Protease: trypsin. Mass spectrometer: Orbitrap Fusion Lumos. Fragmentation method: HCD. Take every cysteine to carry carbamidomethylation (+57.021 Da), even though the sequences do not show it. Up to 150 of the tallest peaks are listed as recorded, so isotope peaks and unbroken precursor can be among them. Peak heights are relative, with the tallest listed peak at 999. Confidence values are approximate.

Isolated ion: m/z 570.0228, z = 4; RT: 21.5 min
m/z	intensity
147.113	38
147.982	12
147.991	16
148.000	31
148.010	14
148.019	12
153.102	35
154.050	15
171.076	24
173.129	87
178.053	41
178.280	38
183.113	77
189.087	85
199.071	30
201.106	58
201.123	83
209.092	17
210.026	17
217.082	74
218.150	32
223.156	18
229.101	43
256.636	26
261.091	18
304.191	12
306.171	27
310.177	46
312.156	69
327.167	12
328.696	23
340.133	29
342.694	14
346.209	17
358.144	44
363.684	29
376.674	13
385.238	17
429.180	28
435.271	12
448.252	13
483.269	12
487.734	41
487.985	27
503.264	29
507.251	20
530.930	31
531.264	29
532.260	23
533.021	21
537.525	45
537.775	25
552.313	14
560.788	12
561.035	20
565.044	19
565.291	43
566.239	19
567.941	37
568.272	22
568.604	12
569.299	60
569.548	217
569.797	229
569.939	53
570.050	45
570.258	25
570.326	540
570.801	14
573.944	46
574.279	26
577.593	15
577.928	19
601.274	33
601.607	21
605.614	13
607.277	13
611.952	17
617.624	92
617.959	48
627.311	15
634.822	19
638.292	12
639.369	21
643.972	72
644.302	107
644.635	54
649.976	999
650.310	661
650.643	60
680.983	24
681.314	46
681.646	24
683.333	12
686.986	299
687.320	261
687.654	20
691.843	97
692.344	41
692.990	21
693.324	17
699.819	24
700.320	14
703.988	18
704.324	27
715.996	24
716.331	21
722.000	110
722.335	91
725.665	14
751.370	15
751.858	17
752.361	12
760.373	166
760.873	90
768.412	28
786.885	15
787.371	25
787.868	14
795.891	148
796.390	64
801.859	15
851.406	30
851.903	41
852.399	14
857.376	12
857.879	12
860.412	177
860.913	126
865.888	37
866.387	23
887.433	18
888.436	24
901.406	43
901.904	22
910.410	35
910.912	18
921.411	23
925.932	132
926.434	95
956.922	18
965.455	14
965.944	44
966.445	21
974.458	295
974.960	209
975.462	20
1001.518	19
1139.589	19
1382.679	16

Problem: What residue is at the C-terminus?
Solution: K (lysine).

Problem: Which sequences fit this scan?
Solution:
  ISEPMEAHNEGSNLERHQAK (confident)

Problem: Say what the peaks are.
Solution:
| m/z | ion |
|---|---|
| 147.113 | y1 |
| 173.129 | a2 |
| 183.113 | b2-H2O |
| 189.087 | int SE-CO |
| 199.071 | int SE-H2O |
| 201.106 | int PM-CO |
| 201.123 | b2 |
| 217.082 | int SE |
| 218.150 | y2 |
| 229.101 | int PM |
| 261.091 | int ME |
| 312.156 | b3-H2O |
| 340.133 | int EPM-H2O |
| 346.209 | y3 |
| 358.144 | int EPM |
| 429.180 | int PMEA |
| 483.269 | y4 |
| 487.734 | y17(4+) |
| 487.985 | y17(4+) 13C |
| 507.251 | y13(3+) |
| 530.930 | y14(3+) |
| 531.264 | y14(3+) 13C |
| 566.239 | int PMEAH |
| 573.944 | y15(3+) |
| 574.279 | y15(3+) 13C |
| 617.624 | y16(3+) |
| 617.959 | y16(3+) 13C |
| 634.822 | y11(2+) |
| 639.369 | y5 |
| 649.976 | y17(3+) |
| 650.310 | y17(3+) 13C |
| 650.643 | y17(3+) 13C2 |
| 683.333 | y12-NH3(2+) |
| 691.843 | y12(2+) |
| 692.344 | y12(2+) 13C |
| 692.990 | y18(3+) |
| 693.324 | y18(3+) 13C |
| 722.000 | y19(3+) |
| 722.335 | y19(3+) 13C |
| 751.370 | y13-H2O(2+) |
| 751.858 | y13-NH3(2+) |
| 752.361 | y13-NH3(2+) 13C |
| 760.373 | y13(2+) |
| 760.873 | y13(2+) 13C |
| 768.412 | y6 |
| 786.885 | y14-H2O(2+) |
| 787.371 | y14-NH3(2+) |
| 787.868 | y14-NH3(2+) 13C |
| 795.891 | y14(2+) |
| 796.390 | y14(2+) 13C |
| 851.406 | y15-H2O(2+) |
| 851.903 | y15-NH3(2+) |
| 852.399 | y15-NH3(2+) 13C |
| 860.412 | y15(2+) |
| 860.913 | y15(2+) 13C |
| 925.932 | y16(2+) |
| 926.434 | y16(2+) 13C |
| 965.455 | y17-H2O(2+) |
| 965.944 | y17-NH3(2+) |
| 966.445 | y17-NH3(2+) 13C |
| 974.458 | y17(2+) |
| 974.960 | y17(2+) 13C |
| 975.462 | y17(2+) 13C2 |
| 1139.589 | y10 |
| 1382.679 | y12 |